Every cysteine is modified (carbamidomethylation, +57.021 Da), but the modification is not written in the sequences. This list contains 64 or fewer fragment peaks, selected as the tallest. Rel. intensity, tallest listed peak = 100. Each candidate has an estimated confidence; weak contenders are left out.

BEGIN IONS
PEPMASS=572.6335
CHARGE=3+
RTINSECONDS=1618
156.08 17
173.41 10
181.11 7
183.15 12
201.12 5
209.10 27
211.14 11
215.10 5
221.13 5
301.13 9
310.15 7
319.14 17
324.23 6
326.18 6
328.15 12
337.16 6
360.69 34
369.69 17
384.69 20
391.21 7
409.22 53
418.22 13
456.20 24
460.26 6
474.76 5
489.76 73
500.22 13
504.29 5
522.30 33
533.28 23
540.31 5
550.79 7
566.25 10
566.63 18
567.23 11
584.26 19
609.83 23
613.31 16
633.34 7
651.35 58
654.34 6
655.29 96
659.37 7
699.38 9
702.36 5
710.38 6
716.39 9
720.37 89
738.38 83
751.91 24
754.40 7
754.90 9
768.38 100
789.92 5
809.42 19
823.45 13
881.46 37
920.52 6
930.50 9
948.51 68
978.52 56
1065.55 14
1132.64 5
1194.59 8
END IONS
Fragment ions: 156.08 y1 | 181.11 a2 | 183.15 internal PL-CO | 201.12 internal TV | 209.10 b2 | 211.14 internal PL | 301.13 y2-H2O | 310.15 b3 | 319.14 y2 | 324.23 internal PLL | 326.18 b6 2+ | 328.15 y5 2+ | 337.16 internal AQH | 360.69 b7-H2O 2+ | 369.69 b7 2+ | 384.69 y6 2+ | 391.21 b4-H2O | 409.22 b4 | 418.22 b8 2+ | 456.20 y3 | 474.76 b9 2+ | 489.76 y8 2+ | 500.22 internal AQHY | 504.29 b5-H2O | 522.30 b5 | 533.28 y9 2+ | 566.25 y4-H2O | 566.63 parent-H2O 3+ | 567.23 y4-NH3 | 584.26 y4 | 633.34 b6-H2O | 651.35 b6 | 654.34 y11 2+ | 655.29 y5 | 699.38 b13 2+ | 710.38 a7 | 720.37 b7-H2O | 738.38 b7 | 754.40 y13 2+ | 754.90 y13 2+ isotope | 768.38 y6 | 789.92 y14 2+ | 881.46 y7 | 920.52 a9 | 930.50 b9-H2O | 948.51 b9 | 978.52 y8 | 1065.55 y9 | 1132.64 b11 | 1194.59 y10
Rank 1: HATVLESPLLAQHYH, 99%
Mods: none; Molecular formula: C78H118N22O22; Calculated monoisotopic mass: 1714.8791 Da; Matched intensity: 89%; Bonds covered: 14 of 14; Protein match: Carbon monoxide dehydrogenase medium chain (cutM2, A0A0D8FV11); Residues: 79-93; Taxon: Ferrimicrobium acidiphilum; Precursor neutral mass: 1714.879 Da; Peptide ends: one end was not made by the enzyme; Residues whose order the peaks leave open: none

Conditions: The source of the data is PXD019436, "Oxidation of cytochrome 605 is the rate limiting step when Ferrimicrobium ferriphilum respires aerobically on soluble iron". Sample: Ferrimicrobium acidiphilum DSM 19497. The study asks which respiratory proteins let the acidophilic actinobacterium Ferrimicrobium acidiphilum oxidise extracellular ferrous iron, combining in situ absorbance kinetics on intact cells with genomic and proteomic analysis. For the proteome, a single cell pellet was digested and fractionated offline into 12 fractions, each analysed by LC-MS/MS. Conditions of this sample: strain: DSM 19497; material: cells. enzyme=trypsin. The instrument was Orbitrap Fusion, and the fragmentation method was HCD.